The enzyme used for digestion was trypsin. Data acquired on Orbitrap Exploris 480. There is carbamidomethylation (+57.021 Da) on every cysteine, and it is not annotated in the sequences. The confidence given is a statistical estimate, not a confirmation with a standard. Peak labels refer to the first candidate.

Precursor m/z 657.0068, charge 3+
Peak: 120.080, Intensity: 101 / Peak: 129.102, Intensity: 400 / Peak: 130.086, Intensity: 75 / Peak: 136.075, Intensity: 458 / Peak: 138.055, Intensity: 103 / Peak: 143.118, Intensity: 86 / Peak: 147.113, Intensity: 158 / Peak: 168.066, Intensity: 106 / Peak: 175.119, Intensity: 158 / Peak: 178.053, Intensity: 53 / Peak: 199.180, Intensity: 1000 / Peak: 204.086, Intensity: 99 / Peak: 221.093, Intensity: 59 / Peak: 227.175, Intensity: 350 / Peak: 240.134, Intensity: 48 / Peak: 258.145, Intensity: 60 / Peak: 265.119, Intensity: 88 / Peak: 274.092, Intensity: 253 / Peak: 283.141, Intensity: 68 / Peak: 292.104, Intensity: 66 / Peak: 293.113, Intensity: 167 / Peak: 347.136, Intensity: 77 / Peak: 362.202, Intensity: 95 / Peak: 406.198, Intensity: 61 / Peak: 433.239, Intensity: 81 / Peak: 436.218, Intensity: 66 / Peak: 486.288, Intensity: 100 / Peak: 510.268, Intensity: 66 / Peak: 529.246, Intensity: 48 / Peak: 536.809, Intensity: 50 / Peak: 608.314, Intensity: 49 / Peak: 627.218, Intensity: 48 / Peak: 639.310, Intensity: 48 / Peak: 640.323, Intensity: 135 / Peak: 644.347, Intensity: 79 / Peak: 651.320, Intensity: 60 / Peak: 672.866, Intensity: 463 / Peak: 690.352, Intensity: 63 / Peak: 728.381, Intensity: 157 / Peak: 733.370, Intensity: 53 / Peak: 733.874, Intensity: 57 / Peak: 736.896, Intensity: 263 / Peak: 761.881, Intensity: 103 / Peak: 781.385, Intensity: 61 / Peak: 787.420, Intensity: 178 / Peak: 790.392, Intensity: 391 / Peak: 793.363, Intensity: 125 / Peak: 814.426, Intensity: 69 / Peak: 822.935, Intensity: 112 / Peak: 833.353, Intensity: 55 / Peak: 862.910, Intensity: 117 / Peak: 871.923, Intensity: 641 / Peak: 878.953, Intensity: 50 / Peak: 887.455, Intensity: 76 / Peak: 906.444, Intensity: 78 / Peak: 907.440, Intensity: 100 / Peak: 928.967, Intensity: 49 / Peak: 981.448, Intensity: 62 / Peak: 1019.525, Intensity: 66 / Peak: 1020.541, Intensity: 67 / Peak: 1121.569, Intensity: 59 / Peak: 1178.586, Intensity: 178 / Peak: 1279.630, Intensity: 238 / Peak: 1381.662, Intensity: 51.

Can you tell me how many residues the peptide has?
Number of residues: 19.

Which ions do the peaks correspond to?
- a2, 199.180
- y17++, 871.923
- imm Y, 136.075
- y1-H2O, 129.102
- y16++, 790.392
- b2, 227.175
- y12, 1279.630
- y11, 1178.586
- y1, 147.113
- y12++, 640.323
- y17-H2O++, 862.910
- y15++, 761.881
- y3, 362.202
- y4, 433.239
- b10-H2O, 887.455
- y1-NH3, 130.086
- y16-H2O++, 781.385
- y2-NH3, 258.145
- y10, 1121.569
- int YG, 221.093
- y14++ M+1, 733.874
- y14++, 733.370
- b13-NH3++, 639.310

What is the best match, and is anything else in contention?
IIYGGSVTGGTCKELASQK
Assignment confidence: 99%
Close rivals: nothing close

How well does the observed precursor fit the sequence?
m/z calculated: 657.0068. Resulting error: 0.0 ppm.

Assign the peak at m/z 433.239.
m/z 433.239 is due to y4, that is, the last 4 residues (ASQK), charge 1+.

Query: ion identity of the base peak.
Ion: a2. m/z: 199.180. Corresponds to the first 2 residues (II), charge 1+, minus CO.